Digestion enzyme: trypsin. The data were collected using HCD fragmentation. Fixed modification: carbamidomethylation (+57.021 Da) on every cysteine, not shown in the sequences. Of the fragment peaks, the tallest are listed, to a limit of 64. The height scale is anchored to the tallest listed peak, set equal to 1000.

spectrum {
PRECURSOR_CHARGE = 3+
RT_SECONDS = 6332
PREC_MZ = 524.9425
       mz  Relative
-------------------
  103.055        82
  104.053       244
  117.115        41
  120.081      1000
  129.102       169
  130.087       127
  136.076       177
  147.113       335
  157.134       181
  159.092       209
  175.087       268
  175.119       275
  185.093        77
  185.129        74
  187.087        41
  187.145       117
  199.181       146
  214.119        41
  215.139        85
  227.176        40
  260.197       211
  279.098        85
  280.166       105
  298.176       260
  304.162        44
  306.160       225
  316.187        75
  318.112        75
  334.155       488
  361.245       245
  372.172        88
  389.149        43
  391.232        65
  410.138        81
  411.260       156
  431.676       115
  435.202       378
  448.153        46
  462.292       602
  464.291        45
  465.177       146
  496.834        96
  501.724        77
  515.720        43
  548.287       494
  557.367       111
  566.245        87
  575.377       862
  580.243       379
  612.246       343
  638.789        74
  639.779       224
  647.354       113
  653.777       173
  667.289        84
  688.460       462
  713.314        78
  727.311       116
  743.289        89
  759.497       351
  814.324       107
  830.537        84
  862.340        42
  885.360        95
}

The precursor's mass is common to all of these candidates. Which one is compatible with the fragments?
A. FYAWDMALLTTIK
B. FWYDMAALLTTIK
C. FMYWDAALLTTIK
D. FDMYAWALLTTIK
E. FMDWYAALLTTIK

B, sequence FWYDMAALLTTIK.

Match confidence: 99%
Fragment annotation: 120.081 is imm F, 575.377 is y5, 462.292 is y4, 334.155 is b2, 688.460 is y6, 759.497 is y7, 612.246 is b4, 147.113 is y1, 298.176 is internal LTT-H2O, 361.245 is y3, 104.053 is imm M, 306.160 is a2, 260.197 is y2, 159.092 is imm W, 157.134 is internal AL-CO, 136.076 is imm Y, 129.102 is y1-H2O, 465.177 is internal WYD, 199.181 is internal LL-CO, 130.087 is y1-NH3, 187.145 is internal LT-CO, 557.367 is y5-H2O, 814.324 is b6, 885.360 is b7, 743.289 is b5, 215.139 is internal LT, 279.098 is internal YD, 830.537 is y8, 410.138 is internal YDM, 318.112 is internal DMA, 316.187 is internal LTT, 185.129 is internal AL, 389.149 is internal DMAA, 227.176 is internal LL